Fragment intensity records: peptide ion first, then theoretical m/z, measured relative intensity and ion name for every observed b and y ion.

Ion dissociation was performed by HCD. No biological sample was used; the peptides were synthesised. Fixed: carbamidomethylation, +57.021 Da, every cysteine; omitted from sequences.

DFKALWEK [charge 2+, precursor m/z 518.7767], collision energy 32
147.113	25.83 "y1"
263.103	6.86 "b2"
276.155	14.29 "y2"
387.729	32.62 "y6^2"
391.198	3.38 "b3"
461.263	60.55 "y7^2"
462.235	40.19 "y3"
575.319	35.69 "y4"
646.356	100.00 "y5"
761.398	8.14 "b6"
774.451	57.32 "y6"
890.441	6.13 "b7"
921.519	0.81 "y7"

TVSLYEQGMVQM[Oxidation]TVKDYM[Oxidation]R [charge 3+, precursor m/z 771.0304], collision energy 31
175.119	39.43 "y1"
201.123	100.00 "b2"
288.155	16.16 "b3"
485.218	13.12 "y3"
602.278	11.53 "y9^2"
693.345	10.28 "b6"
717.333	10.49 "y11^2"
728.340	18.65 "y5"
745.844	33.67 "y12^2"
809.873	28.91 "y13^2"
827.408	18.85 "y6"
874.394	30.69 "y14^2"
928.456	21.74 "y7"
955.926	24.96 "y15^2"
1055.984	36.91 "y17^2"

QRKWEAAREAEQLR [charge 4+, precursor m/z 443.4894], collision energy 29
175.119	10.33 "y1"
285.167	3.49 "b2"
288.203	6.87 "y2"
300.174	7.42 "b4^2"
342.858	1.45 "b8^3"
364.696	5.05 "b5^2"
385.872	1.27 "b9^3"
400.214	1.59 "b6^2"
409.551	1.21 "b10^3"
413.262	15.21 "b3"
416.262	12.72 "y3"
435.733	2.06 "b7^2"
451.246	2.68 "y7^2"
452.565	4.57 "b11^3"
453.565	2.90 "y11^3"
486.765	23.49 "y8^2"
495.252	3.05 "b12^3"
496.264	3.85 "y12^3"
522.283	100.00 "y9^2"
545.304	5.99 "y4"
548.297	10.04 "y13^3"
578.305	8.88 "b9^2"
586.805	60.69 "y10^2"
599.341	2.00 "b4"
613.823	1.60 "b10^2"
616.341	3.45 "y5"
678.344	4.36 "b11^2"
679.844	10.73 "y11^2"
728.384	1.45 "b5"
742.374	3.50 "b12^2"
743.892	1.43 "y12^2"
745.384	2.30 "y6"

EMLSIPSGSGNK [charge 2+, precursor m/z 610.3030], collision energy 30
147.113	0.86 "y1"
261.090	17.74 "b2"
261.156	1.34 "y2"
318.177	1.68 "y3"
323.661	3.75 "y7^2"
374.174	3.86 "b3"
380.203	1.26 "y8^2"
405.209	2.16 "y4"
461.206	3.66 "b4"
462.231	4.14 "y5"
549.263	4.53 "y6"
574.291	0.47 "b5"
646.315	100.00 "y7"
759.400	10.36 "y8"
846.432	19.68 "y9"
959.516	12.68 "y10"

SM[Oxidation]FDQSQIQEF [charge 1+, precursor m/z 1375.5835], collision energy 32
166.086	16.30 "y1"
235.075	100.00 "b2"
382.143	42.80 "b3"
423.187	26.78 "y3"
497.170	85.30 "b4"
625.229	81.98 "b5"
712.261	57.18 "b6"
840.319	41.77 "b7"
953.403	46.31 "b8"

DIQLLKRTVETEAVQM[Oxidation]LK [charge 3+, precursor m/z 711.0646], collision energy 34
147.113	67.09 "y1"
229.118	60.89 "b2"
260.197	40.01 "y2"
357.177	100.00 "b3"
407.232	20.98 "y3"
434.274	4.28 "b7^2"
470.261	26.44 "b4"
535.291	17.15 "y4"
583.345	5.70 "b5"
634.359	16.39 "y5"
705.396	31.86 "y6"
710.877	59.23 "y12^2"
713.899	8.50 "b12^2"
749.417	25.76 "b13^2"
774.924	21.40 "y13^2"
798.951	9.72 "b14^2"
831.466	36.13 "y14^2"
834.439	10.66 "y7"
862.981	5.67 "b15^2"
888.008	32.76 "y15^2"
935.487	18.86 "y8"
936.498	17.27 "b16^2"
952.038	18.77 "y16^2"
1008.580	21.61 "y17^2"

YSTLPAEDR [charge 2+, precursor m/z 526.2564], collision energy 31
175.119	8.14 "y1"
251.103	6.47 "b2"
290.146	6.02 "y2"
294.143	18.98 "y5^2"
350.685	1.16 "y6^2"
352.150	4.50 "b3"
419.188	1.02 "y3"
465.234	0.47 "b4"
490.226	4.41 "y4"
587.278	100.00 "y5"
700.362	11.30 "y6"
801.410	23.00 "y7"
888.442	12.93 "y8"

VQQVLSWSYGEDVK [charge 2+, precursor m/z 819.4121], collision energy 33
147.113	24.94 "y1"
228.134	100.00 "b2"
246.181	19.60 "y2"
356.193	83.06 "b3"
361.208	13.65 "y3"
455.261	20.92 "b4"
490.251	8.09 "y4"
547.272	33.52 "y5"
568.345	3.52 "b5"
655.377	0.87 "b6"
705.849	1.16 "y12^2"
710.336	31.57 "y6"
797.368	54.69 "y7"
983.447	29.08 "y8"
1070.479	69.04 "y9"
1183.563	60.01 "y10"
1282.631	25.44 "y11"
1410.690	16.60 "y12"

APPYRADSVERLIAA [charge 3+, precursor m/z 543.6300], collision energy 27
161.092	1.87 "y2"
169.097	9.00 "b2"
266.150	0.28 "b3"
672.404	1.00 "y6"
678.357	0.85 "b12^2"
682.370	2.37 "y12^2"
730.896	100.00 "y13^2"
734.899	3.72 "b13^2"
770.418	2.17 "b14^2"
779.423	5.04 "y14^2"
858.504	1.21 "y8"

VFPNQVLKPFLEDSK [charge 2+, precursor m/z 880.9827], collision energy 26
147.113	1.53 "y1"
234.145	6.45 "y2"
247.144	1.89 "b2"
349.172	1.55 "y3"
478.214	1.94 "y4"
586.298	1.54 "b5"
591.298	1.24 "y5"
652.366	1.64 "y11^2"
685.367	2.98 "b6"
709.388	1.57 "y12^2"
757.914	100.00 "y13^2"
798.451	2.37 "b7"
807.930	2.00 "b14^2"
831.448	10.07 "y14^2"
835.420	12.30 "y7"
963.515	5.13 "y8"
1076.599	7.56 "y9"
1175.667	3.29 "y10"
1303.726	1.34 "y11"
1417.769	1.98 "y12"
1514.821	6.25 "y13"
1527.821	2.71 "b13"

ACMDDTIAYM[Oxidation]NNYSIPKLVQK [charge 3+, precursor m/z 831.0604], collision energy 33
147.113	15.70 "y1"
232.075	84.81 "b2"
275.171	13.95 "y2"
374.240	20.02 "y3"
487.324	18.23 "y4"
615.419	6.44 "y5"
694.217	7.42 "b6"
712.472	100.00 "y6"
725.890	9.30 "y12^2"
825.556	11.19 "y7"
912.588	19.36 "y8"
1075.651	10.86 "y9"
1303.737	13.16 "y11"